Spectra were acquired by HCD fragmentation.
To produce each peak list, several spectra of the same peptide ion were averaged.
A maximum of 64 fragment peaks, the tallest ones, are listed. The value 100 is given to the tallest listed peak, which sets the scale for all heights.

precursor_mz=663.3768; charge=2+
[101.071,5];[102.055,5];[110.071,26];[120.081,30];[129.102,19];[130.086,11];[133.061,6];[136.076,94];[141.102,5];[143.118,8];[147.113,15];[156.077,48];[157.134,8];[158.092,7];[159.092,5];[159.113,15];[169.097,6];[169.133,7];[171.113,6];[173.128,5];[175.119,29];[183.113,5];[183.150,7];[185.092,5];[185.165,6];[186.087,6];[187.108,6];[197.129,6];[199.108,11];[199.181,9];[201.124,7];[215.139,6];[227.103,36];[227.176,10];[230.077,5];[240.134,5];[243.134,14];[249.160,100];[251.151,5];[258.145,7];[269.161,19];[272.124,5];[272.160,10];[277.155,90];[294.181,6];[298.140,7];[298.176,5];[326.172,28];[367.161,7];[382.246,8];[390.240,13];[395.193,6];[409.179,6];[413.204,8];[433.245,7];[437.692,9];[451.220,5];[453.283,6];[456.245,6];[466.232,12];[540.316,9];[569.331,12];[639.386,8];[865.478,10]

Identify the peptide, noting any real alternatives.
YLLAPEVSALLH [very strong, 99%]

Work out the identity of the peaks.
102.055 (imm E) | 110.071 (imm H) | 136.076 (imm Y) | 141.102 (internal AP-CO) | 156.077 (y1) | 159.113 (internal VS-CO) | 169.097 (internal AP) | 187.108 (internal VS) | 199.108 (internal PE-CO) | 199.181 (internal LL-CO) | 227.103 (internal PE) | 227.176 (internal LL) | 240.134 (internal VSA-H2O) | 249.160 (a2) | 251.151 (y2-H2O) | 258.145 (internal VSA) | 269.161 (y2) | 272.160 (internal SAL) | 277.155 (b2) | 298.140 (internal APE) | 326.172 (internal PEV) | 382.246 (y3) | 390.240 (b3) | 413.204 (internal PEVS) | 433.245 (y8++) | 453.283 (y4) | 540.316 (y5) | 639.386 (y6) | 865.478 (y8)

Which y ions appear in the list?
y1, y2, y3, y4, y5, y6 and y8.

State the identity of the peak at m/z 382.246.
m/z 382.246 is assigned as y3, that is, the last 3 residues (LLH), charge 1+.

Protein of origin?
Resolvase (resD, P06615), residues 51 to 62.